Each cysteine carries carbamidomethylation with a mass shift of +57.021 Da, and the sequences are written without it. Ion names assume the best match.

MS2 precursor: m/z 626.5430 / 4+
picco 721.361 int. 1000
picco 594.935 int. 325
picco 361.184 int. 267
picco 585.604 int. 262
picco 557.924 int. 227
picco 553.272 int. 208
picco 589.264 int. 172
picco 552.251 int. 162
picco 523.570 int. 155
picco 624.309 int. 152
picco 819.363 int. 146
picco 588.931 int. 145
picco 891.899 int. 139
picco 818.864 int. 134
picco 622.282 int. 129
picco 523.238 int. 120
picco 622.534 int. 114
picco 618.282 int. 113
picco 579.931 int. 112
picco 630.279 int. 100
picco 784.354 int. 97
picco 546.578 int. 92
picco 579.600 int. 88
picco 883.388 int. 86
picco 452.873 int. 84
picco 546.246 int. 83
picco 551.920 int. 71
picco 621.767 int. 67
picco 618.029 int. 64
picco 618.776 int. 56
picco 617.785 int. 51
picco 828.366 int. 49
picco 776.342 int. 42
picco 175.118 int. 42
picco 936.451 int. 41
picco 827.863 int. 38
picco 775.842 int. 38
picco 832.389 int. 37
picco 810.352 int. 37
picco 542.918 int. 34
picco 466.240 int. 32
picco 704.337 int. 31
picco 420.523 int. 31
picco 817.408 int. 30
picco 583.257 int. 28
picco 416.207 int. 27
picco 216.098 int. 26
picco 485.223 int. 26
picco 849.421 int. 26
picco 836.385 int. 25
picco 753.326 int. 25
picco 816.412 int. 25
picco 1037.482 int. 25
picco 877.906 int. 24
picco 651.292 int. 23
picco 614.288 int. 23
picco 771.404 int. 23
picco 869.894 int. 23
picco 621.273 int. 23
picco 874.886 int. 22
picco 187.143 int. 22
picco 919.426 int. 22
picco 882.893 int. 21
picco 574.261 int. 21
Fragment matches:
mz,ion
175.118,y1
216.098,SQ internal
361.184,y6++
416.207,y7-H2O++
420.523,b9+++
452.873,b10+++
466.240,y3
485.223,b11+++
523.238,b12+++
523.570,b12+++ isotope
552.251,b13+++
553.272,y4
594.935,b14+++
614.288,y11-NH3++
621.273,b9-H2O++
621.767,b9-NH3++
622.282,precursor-NH3++++
622.534,precursor-NH3++++ isotope
624.309,y5
630.279,b9++
704.337,y6-NH3
721.361,y6
775.842,b12-NH3++
776.342,b12-NH3++ isotope
784.354,b12++
818.864,b13-H2O++
819.363,b13-NH3++
827.863,b13++
828.366,b13++ isotope
832.389,y7-NH3
849.421,y7
882.893,b14-H2O++
883.388,b14-NH3++
891.899,b14++
919.426,y8-NH3
936.451,y8
ID: ERERERECNPPNSQPASYQR
Est. probability: 0.99
Mods: only the fixed ones
Formula: C100H159N37O37S
Bond coverage: 10 of 19
Residues the ladder does not order: E1-N9, Y18-Q19

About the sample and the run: The specimen is from Mus musculus. Sample conditions: strain: E14TG2a embryonic stem cells; material: nuclear extract; genotype: 3xHA-E2F6 expressing; treatment: anti-HA immunoprecipitation. Instrument | Q Exactive Plus.